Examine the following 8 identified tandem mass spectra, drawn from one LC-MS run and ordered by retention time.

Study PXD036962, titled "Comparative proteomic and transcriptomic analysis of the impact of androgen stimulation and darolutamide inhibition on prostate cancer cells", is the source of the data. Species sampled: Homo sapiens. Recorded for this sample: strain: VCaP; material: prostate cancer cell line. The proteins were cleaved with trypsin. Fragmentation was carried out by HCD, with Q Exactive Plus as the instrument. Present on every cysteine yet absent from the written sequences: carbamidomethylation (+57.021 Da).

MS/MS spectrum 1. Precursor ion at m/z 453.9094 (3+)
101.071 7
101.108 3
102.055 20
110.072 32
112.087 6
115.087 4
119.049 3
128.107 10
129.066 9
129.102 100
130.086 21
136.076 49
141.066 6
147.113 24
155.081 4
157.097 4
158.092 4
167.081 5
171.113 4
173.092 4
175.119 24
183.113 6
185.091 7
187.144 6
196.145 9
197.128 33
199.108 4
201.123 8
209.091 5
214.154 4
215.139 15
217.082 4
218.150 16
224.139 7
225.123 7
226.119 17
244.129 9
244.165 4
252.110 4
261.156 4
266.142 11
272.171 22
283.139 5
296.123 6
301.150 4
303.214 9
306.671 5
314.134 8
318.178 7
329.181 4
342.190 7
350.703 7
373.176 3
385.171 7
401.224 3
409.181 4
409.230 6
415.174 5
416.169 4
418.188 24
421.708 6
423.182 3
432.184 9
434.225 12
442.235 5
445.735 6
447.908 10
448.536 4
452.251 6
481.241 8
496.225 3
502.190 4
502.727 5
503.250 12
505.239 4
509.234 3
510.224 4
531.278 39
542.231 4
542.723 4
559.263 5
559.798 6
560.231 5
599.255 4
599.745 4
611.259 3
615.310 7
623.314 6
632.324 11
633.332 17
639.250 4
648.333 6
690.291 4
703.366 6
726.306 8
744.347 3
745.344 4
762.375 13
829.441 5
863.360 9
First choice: KGDKDLATPSEAK [98%]
Precursor mass error: +1.6 ppm
Cleavages seen: 7 of 12
Neutral mass: 1358.706 Da
Peak annotations: 147.113 (y1); 218.150 (y2); 434.225 (y4); 531.278 (y5); 266.142 (y5^2+); 632.324 (y6); 703.366 (y7); 301.150 (b3); 329.181 (b6^2+); 829.441 (b8); 129.102 (y1-18); 130.086 (y1-17); 201.123 (y2-17); 283.139 (b3-18); 101.108 (a1); 447.908 (precursor-18^3+); 102.055 (immonium E)

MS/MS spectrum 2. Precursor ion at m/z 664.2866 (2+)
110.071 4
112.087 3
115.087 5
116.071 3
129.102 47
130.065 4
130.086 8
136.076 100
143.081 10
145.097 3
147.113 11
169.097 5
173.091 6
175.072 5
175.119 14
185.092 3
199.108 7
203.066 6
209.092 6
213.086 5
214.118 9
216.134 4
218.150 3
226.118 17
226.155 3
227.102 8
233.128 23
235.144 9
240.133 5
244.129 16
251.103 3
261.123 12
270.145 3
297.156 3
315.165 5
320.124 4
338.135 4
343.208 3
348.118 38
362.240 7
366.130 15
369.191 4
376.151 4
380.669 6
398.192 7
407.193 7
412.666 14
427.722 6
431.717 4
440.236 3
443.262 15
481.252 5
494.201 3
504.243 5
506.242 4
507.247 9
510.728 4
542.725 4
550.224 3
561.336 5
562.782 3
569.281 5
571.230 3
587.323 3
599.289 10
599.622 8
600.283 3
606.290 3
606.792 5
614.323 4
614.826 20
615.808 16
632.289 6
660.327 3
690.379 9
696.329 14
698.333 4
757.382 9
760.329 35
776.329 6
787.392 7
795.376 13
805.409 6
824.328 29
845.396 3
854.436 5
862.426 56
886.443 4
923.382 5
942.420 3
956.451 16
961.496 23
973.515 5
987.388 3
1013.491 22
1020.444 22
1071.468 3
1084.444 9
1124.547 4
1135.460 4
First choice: KDPYPEEM[Oxidation]M[Oxidation]R [90%]
Precursor mass error: +0.2 ppm
Cleavages seen: 4 of 9
Neutral mass: 1326.559 Da
Peak annotations: 175.119 (y1); 824.328 (y6); 412.666 (y6^2+); 987.388 (y7); 494.201 (y7^2+); 1084.444 (y8); 542.725 (y8^2+); 244.129 (b2); 504.243 (b4); 760.329 (y6-64); 380.669 (y6-64^2+); 1020.444 (y8-64); 510.728 (y8-64^2+); 226.118 (b2-18); 227.102 (b2-17); 942.420 (b8-64); 216.134 (a2); 632.289 (precursor-64^2+); 376.151 (internal-DPY); 112.087 (immonium R-17); 136.076 (immonium Y)

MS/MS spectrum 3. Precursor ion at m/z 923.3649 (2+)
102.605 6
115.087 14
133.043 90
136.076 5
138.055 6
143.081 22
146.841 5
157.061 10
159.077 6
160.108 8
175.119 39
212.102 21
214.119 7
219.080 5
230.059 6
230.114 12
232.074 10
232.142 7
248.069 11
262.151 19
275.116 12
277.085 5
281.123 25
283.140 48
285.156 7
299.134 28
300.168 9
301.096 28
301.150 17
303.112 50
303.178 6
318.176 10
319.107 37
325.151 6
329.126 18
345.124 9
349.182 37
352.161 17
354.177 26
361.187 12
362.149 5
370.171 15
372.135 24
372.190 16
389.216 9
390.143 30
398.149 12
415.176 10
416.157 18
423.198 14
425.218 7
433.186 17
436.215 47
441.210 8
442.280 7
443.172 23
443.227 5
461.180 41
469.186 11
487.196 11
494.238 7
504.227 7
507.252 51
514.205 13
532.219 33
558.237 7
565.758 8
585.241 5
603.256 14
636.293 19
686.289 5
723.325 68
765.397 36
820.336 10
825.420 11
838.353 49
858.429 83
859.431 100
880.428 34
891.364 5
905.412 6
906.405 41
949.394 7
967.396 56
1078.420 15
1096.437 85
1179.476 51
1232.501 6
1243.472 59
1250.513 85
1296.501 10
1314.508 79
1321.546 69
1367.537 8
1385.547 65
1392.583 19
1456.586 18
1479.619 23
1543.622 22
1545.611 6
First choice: AACSAAAM[Oxidation]EEDSEASSSR [99%]
Precursor mass error: -0.0 ppm
Cleavages seen: 16 of 17
Neutral mass: 1844.715 Da
Peak annotations: 175.119 (y1); 262.151 (y2); 349.182 (y3); 436.215 (y4); 507.252 (y5); 636.293 (y6); 723.325 (y7); 838.353 (y8); 967.396 (y9); 1096.437 (y10); 1243.472 (y11); 1314.508 (y12); 1385.547 (y13); 1456.586 (y14); 1543.622 (y15); 143.081 (b2); 303.112 (b3); 390.143 (b4); 461.180 (b5); 532.219 (b6); 603.256 (b7); 820.336 (y8-18); 1078.420 (y10-18); 1179.476 (y11-64); 1250.513 (y12-64); 1296.501 (y12-18); 1321.546 (y13-64); 1367.537 (y13-18); 1392.583 (y14-64); 1479.619 (y15-64); 372.135 (b4-18); 443.172 (b5-18); 514.205 (b6-18); 585.241 (b7-18); 686.289 (b8-64); 115.087 (a2); 275.116 (a3); 362.149 (a4); 433.186 (a5); 891.364 (precursor-64^2+); 159.077 (internal-SA); 212.102 (internal-SAA-18); 214.119 (internal-AAA); 219.080 (internal-AM[Oxidation]); 230.059 (internal-CS-18); 230.114 (internal-SAA); 232.074 (internal-AC); 248.069 (internal-CS); 277.085 (internal-M[Oxidation]E); 301.096 (internal-ACS-18); 301.150 (internal-SAAA); 319.107 (internal-ACS); 133.043 (immonium C(cam))

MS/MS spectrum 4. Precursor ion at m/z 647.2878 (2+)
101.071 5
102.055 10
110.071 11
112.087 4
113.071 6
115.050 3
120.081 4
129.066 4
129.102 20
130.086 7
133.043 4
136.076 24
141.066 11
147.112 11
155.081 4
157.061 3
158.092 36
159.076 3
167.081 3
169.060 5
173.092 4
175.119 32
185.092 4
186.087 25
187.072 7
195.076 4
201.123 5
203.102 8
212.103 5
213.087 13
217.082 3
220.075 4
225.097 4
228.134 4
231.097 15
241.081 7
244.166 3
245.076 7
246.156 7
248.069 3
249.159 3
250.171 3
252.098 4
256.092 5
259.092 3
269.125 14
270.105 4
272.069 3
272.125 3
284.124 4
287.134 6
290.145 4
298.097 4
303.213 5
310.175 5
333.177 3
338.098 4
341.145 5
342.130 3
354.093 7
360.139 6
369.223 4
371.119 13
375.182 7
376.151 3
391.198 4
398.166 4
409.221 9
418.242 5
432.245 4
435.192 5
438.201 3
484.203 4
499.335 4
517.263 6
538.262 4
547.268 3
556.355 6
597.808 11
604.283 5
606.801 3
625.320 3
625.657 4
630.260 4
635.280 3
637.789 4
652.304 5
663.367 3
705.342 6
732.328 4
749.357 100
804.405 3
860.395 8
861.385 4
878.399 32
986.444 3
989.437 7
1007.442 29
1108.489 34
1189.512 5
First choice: NATEEPNEYAR [99%]
Precursor mass error: -1.7 ppm
Cleavages seen: 9 of 10
Neutral mass: 1292.561 Da
Peak annotations: 175.119 (y1); 246.156 (y2); 409.221 (y3); 538.262 (y4); 652.304 (y5); 749.357 (y6); 375.182 (y6^2+); 878.399 (y7); 1007.442 (y8); 1108.489 (y9); 186.087 (b2); 287.134 (b3); 635.280 (y5-17); 732.328 (y6-17); 860.395 (y7-18); 989.437 (y8-18); 169.060 (b2-17); 269.125 (b3-18); 270.105 (b3-17); 398.166 (b4-18); 158.092 (a2); 155.081 (internal-AT-18); 173.092 (internal-AT); 203.102 (internal-TE-28); 212.103 (internal-PN); 213.087 (internal-TE-18); 231.097 (internal-TE); 241.081 (internal-EE-18); 259.092 (internal-EE); 341.145 (internal-EPN); 342.130 (internal-TEE-18); 360.139 (internal-TEE); 102.055 (immonium E); 112.087 (immonium R-17); 136.076 (immonium Y)
Another precursor seems to contribute: CSENGTVDVADK (2+, m/z 647.78): 147.112 (y1); 248.069 (b2); 333.177 (y3); 432.245 (y4); 547.268 (y5); 804.405 (y8)

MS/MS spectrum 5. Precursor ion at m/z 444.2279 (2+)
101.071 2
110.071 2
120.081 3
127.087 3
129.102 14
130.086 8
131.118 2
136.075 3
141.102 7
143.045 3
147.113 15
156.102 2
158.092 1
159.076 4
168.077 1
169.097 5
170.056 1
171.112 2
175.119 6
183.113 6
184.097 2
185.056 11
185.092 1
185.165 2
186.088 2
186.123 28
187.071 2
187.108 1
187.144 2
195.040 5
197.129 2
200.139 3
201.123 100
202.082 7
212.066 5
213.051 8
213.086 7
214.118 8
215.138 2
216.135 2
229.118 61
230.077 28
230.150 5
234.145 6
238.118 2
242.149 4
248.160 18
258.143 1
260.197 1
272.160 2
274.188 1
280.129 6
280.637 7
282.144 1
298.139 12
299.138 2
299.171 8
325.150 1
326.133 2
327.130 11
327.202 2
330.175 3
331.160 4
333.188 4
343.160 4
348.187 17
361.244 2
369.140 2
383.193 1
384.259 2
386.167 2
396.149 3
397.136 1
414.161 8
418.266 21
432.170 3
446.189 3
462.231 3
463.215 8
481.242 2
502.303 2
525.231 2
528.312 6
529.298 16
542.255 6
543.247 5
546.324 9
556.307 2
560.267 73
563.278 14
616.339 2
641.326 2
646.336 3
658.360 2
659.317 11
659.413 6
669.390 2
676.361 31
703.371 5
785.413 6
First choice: DLVPDNSK [99%]
Precursor mass error: +1.8 ppm
Cleavages seen: 6 of 7
Neutral mass: 886.441 Da
Peak annotations: 147.113 (y1); 234.145 (y2); 348.187 (y3); 463.215 (y4); 560.267 (y5); 280.637 (y5^2+); 330.175 (y6^2+); 229.118 (b2); 129.102 (y1-18); 130.086 (y1-17); 216.135 (y2-18); 331.160 (y3-17); 446.189 (y4-17); 542.255 (y5-18); 641.326 (y6-18); 201.123 (a2); 185.092 (internal-PD-28); 197.129 (internal-VP); 202.082 (internal-NS); 213.086 (internal-PD); 230.077 (internal-DN); 327.130 (internal-PDN); 414.161 (internal-PDNS)

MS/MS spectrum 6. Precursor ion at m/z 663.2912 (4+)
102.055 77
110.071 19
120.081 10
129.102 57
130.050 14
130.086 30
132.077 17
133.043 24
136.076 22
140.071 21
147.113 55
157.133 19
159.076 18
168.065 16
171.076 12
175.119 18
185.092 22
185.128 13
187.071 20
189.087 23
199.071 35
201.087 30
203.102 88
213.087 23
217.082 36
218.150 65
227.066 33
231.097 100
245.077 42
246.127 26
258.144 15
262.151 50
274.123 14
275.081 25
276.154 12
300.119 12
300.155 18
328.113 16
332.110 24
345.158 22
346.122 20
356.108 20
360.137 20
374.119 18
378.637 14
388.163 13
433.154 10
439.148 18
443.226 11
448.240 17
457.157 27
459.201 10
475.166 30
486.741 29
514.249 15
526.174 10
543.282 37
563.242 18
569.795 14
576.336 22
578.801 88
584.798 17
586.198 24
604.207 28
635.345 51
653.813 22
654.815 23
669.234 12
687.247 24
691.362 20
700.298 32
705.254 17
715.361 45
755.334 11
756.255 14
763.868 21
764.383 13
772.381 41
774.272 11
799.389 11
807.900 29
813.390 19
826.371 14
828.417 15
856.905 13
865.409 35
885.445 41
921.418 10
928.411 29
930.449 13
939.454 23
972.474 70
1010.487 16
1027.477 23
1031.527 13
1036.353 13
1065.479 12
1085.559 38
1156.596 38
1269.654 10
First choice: TEEDETSEDANCLALSGHDKTEAK [99%]
Precursor mass error: +0.3 ppm
Cleavages seen: 20 of 23
Neutral mass: 2649.136 Da
Peak annotations: 147.113 (y1); 218.150 (y2); 448.240 (y4); 576.336 (y5); 691.362 (y6); 828.417 (y7); 885.445 (y8); 443.226 (y8^2+); 972.474 (y9); 486.741 (y9^2+); 1085.559 (y10); 543.282 (y10^2+); 1156.596 (y11); 578.801 (y11^2+); 635.345 (y12^2+); 715.361 (y13^2+); 772.381 (y14^2+); 807.900 (y15^2+); 865.409 (y16^2+); 231.097 (b2); 360.137 (b3); 475.166 (b4); 604.207 (b5); 705.254 (b6); 1036.353 (b9); 129.102 (y1-18); 130.086 (y1-17); 569.795 (y11-18^2+); 763.868 (y14-17^2+); 799.389 (y15-17^2+); 856.905 (y16-17^2+); 921.418 (y17-17^2+); 213.087 (b2-18); 457.157 (b4-18); 586.198 (b5-18); 687.247 (b6-18); 774.272 (b7-18); 203.102 (a2); 157.133 (internal-LA-28); 159.076 (internal-DA-28); 171.076 (internal-TS-18); 185.128 (internal-LA); 187.071 (internal-DA); 189.087 (internal-TS); 199.071 (internal-SE-18); 201.087 (internal-EA); 217.082 (internal-SE); 227.066 (internal-ED-18); 245.077 (internal-ED); 246.127 (internal-CL-28); 258.144 (internal-LSG); 274.123 (internal-CL); 275.081 (internal-NC); 328.113 (internal-DET-18); 332.110 (internal-SED); 345.158 (internal-CLA); 346.122 (internal-DET); 356.108 (internal-EED-18); 374.119 (internal-EED); 388.163 (internal-NCL); 433.154 (internal-DETS); 459.201 (internal-ANCL); 102.055 (immonium E); 110.071 (immonium H); 133.043 (immonium C(cam))

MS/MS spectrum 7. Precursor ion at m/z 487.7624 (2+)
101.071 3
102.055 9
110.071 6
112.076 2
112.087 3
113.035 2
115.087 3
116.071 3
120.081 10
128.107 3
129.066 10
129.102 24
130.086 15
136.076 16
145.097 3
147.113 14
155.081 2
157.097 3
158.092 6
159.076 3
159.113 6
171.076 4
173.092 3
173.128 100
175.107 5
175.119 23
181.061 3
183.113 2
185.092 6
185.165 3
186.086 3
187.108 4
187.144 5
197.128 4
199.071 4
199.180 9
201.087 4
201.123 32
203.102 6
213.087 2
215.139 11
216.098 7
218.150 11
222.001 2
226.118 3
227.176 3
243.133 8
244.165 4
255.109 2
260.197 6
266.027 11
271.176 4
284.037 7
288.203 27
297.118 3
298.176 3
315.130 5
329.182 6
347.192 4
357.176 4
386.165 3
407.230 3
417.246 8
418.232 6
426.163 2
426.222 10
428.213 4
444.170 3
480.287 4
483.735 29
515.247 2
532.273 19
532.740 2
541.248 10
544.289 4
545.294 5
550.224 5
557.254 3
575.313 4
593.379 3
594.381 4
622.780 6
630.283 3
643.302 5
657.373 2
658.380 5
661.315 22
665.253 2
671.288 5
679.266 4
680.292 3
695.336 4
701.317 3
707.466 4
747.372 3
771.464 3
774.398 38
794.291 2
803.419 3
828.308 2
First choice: SLLENAEAK [99%]
Precursor mass error: +2.3 ppm
Cleavages seen: 7 of 8
Neutral mass: 973.510 Da
Peak annotations: 147.113 (y1); 218.150 (y2); 347.192 (y3); 418.232 (y4); 532.273 (y5); 661.315 (y6); 774.398 (y7); 201.123 (b2); 129.102 (y1-18); 130.086 (y1-17); 329.182 (y3-18); 515.247 (y5-17); 643.302 (y6-18); 183.113 (b2-18); 173.128 (a2); 297.118 (internal-ENA-18); 315.130 (internal-ENA); 357.176 (internal-LEN); 386.165 (internal-NAEA); 428.213 (internal-LENA); 444.170 (internal-ENAE); 102.055 (immonium E)

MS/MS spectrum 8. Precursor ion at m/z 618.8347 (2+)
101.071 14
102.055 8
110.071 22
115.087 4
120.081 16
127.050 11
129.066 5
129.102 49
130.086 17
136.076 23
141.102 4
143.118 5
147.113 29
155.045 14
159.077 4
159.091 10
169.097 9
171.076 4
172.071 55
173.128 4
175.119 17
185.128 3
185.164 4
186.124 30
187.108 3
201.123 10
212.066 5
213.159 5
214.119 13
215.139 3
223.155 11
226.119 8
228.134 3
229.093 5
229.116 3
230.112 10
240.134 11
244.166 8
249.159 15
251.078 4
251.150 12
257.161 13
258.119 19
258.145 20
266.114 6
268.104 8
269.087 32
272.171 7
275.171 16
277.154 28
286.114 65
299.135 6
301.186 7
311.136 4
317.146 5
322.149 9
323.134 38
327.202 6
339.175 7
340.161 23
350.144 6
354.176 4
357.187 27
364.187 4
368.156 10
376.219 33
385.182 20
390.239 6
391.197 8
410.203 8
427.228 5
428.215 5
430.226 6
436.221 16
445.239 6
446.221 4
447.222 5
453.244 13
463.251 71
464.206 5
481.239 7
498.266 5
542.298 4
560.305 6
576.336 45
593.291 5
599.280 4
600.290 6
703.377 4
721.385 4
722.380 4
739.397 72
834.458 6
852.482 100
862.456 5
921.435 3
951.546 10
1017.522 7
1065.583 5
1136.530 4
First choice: GNNVLYISTQK [99%]
Precursor mass error: +3.1 ppm
Cleavages seen: 9 of 10
Neutral mass: 1235.655 Da
Peak annotations: 147.113 (y1); 275.171 (y2); 376.219 (y3); 463.251 (y4); 576.336 (y5); 739.397 (y6); 852.482 (y7); 951.546 (y8); 1065.583 (y9); 172.071 (b2); 286.114 (b3); 385.182 (b4); 498.266 (b5); 129.102 (y1-18); 130.086 (y1-17); 257.161 (y2-18); 258.145 (y2-17); 445.239 (y4-18); 446.221 (y4-17); 721.385 (y6-18); 155.045 (b2-17); 268.104 (b3-18); 269.087 (b3-17); 368.156 (b4-17); 481.239 (b5-17); 258.119 (a3); 357.187 (a4); 173.128 (internal-IS-28); 185.164 (internal-VL-28); 186.124 (internal-NV-28); 201.123 (internal-IS); 213.159 (internal-VL); 214.119 (internal-NV); 229.093 (internal-NN); 230.112 (internal-TQ); 249.159 (internal-LY-28); 277.154 (internal-LY); 299.135 (internal-STQ-18); 317.146 (internal-STQ); 327.202 (internal-NVL); 364.187 (internal-YIS); 390.239 (internal-LYI); 430.226 (internal-ISTQ); 101.071 (immonium Q); 136.076 (immonium Y)